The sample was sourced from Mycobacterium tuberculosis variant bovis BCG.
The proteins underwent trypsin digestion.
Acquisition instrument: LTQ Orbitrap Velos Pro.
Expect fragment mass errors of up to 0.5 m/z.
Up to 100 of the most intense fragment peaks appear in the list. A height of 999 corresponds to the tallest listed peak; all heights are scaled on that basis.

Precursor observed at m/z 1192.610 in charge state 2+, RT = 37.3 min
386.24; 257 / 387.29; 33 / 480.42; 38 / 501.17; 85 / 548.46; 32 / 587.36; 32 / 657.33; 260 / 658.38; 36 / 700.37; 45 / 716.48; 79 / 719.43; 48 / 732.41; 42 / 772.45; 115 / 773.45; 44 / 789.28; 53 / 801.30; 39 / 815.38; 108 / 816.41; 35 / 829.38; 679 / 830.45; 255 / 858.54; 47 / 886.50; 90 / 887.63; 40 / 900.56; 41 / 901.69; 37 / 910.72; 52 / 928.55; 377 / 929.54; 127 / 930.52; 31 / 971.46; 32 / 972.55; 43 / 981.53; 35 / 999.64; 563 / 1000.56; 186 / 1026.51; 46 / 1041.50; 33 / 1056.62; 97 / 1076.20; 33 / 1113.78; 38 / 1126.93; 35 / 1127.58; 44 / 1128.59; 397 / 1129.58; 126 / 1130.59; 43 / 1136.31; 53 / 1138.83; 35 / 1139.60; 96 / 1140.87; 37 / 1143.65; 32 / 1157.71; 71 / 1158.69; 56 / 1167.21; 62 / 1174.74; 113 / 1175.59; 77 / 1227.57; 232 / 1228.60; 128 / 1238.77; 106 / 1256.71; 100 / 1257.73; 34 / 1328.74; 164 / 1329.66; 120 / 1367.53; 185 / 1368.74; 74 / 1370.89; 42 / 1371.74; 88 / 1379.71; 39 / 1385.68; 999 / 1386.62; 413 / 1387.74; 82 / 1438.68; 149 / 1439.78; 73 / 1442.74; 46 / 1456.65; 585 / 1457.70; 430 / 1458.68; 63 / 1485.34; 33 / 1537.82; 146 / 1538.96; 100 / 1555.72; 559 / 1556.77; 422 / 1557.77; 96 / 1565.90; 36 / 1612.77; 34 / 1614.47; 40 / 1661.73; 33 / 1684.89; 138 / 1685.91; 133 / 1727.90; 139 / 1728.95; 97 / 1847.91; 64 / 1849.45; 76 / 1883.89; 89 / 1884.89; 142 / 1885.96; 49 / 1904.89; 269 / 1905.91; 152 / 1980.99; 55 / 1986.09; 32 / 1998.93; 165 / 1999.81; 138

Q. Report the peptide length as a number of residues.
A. The peptide has 24 residues.

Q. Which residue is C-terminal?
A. R, that is, arginine.

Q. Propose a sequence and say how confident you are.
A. LPAVVGYEVAGTVEAVGDGVDPNR
Confidence: 98%

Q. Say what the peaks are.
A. 386.24 is y3; 501.17 is y4; 657.33 is y6; 772.45 is y7; 1128.59 is y11; 1227.57 is y12; 1328.74 is y13; 1385.68 is y14; 1456.65 is y15; 1555.72 is y16; 1684.89 is y17; 1847.91 is y18; 1904.89 is y19; 1136.31 is y23++; 480.42 is b5; 700.37 is b7; 1056.62 is b11; 1157.71 is b12; 1256.71 is b13; 1612.77 is b17; 1727.90 is b18; 1883.89 is b20; 1998.93 is b21; 1986.09 is y20-H2O; 1139.60 is b12-H2O; 1238.77 is b13-H2O; 1980.99 is b21-H2O; 900.56 is a9; 971.46 is a10; 829.38 is y8 or b8; 928.55 is b9 or y9; 999.64 is b10 or y10; 1367.53 is b14-H2O or y14-H2O; 1438.68 is b15-H2O or y15-H2O; 1537.82 is b16-H2O or y16-H2O; 387.29 is y3 isotope; 658.38 is y6 isotope; 773.45 is y7 isotope; 1129.58 is y11 isotope; 1158.69 is b12 isotope; 1228.60 is y12 isotope; 1257.73 is b13 isotope; 1329.66 is y13 isotope; 1386.62 is y14 isotope; 1457.70 is y15 isotope; 1556.77 is y16 isotope; 1685.91 is y17 isotope; 1728.95 is b18 isotope; 1905.91 is y19 isotope; 1999.81 is b21 isotope

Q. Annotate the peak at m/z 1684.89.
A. m/z 1684.89 is identified as y17, representing the last 17 residues (EVAGTVEAVGDGVDPNR), charge 1+.

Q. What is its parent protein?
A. Oxidoreductase FadB (DKC2_2023, A0AAQ2U2N3), residues 163 to 186 (not unique: other genes encoding it, 2).